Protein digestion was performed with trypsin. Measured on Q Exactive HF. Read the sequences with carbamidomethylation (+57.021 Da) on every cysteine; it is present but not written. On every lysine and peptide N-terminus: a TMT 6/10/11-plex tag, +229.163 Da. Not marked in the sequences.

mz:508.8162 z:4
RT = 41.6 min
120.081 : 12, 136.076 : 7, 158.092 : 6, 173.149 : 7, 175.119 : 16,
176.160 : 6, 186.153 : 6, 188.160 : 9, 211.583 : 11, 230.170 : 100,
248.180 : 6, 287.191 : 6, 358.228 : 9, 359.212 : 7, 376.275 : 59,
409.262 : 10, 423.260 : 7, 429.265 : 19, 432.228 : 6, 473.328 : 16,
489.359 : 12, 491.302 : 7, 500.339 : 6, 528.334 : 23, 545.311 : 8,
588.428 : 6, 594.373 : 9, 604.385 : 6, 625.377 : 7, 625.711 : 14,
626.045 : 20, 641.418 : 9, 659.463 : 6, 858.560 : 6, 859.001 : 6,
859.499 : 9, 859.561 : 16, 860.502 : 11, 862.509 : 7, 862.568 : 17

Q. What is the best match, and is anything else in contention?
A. EKEPEKLDK, 99%

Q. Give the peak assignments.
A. y1+ (376.28) | y2+ (491.30) | y3+ (604.39) | y6++ (594.37) | b1+ (359.21) | b3++ (423.26) | tag ion (230.17)

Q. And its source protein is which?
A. Splicing factor 3B subunit 2 (Sf3b2, Q3UJB0), residues 387 to 395.